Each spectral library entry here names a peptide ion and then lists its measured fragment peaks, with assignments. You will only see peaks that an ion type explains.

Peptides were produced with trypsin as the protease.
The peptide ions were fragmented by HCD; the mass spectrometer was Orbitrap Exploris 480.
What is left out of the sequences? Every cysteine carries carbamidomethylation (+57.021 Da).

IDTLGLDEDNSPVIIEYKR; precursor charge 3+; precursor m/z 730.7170
102.055 398 [imm. E]
136.076 1000 [imm. Y]
175.120 264 [y1]
201.123 227 [a2]
229.118 523 [b2]
272.163 123 [internal TLG]
312.155 296 [b3-H2O]
330.166 531 [b3]
466.279 131 [y3]
595.321 299 [y4]
708.407 409 [y5]
789.391 277 [y13++]
821.493 306 [y6]
845.934 142 [y14++]
846.437 178 [y14++ isotope]
874.444 598 [y15++]
930.985 167 [y16++]
1017.608 627 [y8]
1039.033 134 [y18++]
Conf.: 99%